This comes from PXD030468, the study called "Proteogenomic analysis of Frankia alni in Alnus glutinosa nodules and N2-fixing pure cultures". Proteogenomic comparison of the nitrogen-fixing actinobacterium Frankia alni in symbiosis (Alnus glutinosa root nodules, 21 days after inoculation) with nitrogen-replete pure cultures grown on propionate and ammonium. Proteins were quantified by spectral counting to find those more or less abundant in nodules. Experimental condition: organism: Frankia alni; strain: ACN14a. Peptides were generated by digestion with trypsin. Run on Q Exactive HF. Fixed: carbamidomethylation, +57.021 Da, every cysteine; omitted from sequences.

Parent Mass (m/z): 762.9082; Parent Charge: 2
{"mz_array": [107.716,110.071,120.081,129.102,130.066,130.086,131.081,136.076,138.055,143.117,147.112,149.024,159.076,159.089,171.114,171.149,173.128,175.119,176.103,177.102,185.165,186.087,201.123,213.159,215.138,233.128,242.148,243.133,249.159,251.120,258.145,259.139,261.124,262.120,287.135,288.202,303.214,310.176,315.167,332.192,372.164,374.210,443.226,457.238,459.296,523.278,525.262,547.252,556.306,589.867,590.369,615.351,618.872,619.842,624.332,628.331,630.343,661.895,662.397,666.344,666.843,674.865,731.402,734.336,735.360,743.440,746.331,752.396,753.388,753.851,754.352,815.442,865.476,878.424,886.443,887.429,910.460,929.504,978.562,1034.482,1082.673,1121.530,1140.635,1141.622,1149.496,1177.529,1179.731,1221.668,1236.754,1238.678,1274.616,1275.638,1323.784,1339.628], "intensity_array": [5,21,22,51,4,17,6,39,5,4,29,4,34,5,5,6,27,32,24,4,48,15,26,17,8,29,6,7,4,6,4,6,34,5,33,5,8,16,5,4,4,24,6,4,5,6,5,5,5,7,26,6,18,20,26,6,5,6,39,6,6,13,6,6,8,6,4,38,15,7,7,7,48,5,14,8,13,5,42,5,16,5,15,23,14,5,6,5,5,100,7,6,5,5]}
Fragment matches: 147.112 (y(1) +K), 310.176 (y(2) +Y), 624.332 (y(5) +TNV), 752.396 (y(6) +Q), 865.476 (y(7) +I), 978.562 (y(8) +I), 1141.622 (y(9) +Y), 1238.678 (y(10) +P), 619.842 (y(10)++), 159.076 (b(2) +TG), 287.135 (b(3) +Q), 547.252 (b(5) +PY), 129.102 (y(1)-H2O), 130.086 (y(1)-NH3), 735.360 (y(6)-NH3), 674.865 (y(11)-H2O++), 131.081 (a(2)), 259.139 (a(3)), 315.167 (int TNV), 374.210 (int PYI), 443.226 (int QTNV), 457.238 (int IQTN), 615.351 (int PYIIQ), 136.076 (imm. Y)
Leading candidate: TGQPYIIQTNVYK (0.99)
PTMs: none; Molecular formula: C70H109N17O21; Calculated mass: 1523.7984 Da; Precursor mass error: +2.3 ppm; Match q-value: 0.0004; Measured neutral mass: 1523.802 Da; Residues the ladder does not order: T1-G2, T9-V11